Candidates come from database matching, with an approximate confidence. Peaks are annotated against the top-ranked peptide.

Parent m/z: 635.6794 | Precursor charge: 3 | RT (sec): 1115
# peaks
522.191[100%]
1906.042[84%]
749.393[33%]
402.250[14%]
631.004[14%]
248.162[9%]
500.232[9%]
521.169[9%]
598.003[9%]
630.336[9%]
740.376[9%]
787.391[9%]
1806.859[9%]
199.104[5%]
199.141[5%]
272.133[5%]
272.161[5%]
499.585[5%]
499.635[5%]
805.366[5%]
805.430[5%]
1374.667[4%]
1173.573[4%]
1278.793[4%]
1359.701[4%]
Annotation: 248.162 is y2 +TK, 749.393 is y7, 272.133 is b2 +DR, 787.391 is b7
Top hit: DRIESVSQLKDVVSTTK
ID confidence: very likely
Close rivals: -
PTMs: none | Molecular formula: C80H141N23O30 | Precursor mass error: -2.7 ppm | Share of listed intensity explained: 15% | Cleavages seen: 4 of 16 | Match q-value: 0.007 | Measured neutral mass: 1904.016 Da | Order not shown by the fragments: D1-R2, I3-S7, Q8-K10, D11-T15, T16-K17

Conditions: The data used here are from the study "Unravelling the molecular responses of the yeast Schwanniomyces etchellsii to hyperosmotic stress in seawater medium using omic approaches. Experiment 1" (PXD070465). Sample details: organism: Schwanniomyces etchellsii; strain: CECT 11406; material: yeast cells. Protease: trypsin. The mass spectrometer used for acquisition was TripleTOF 6600+.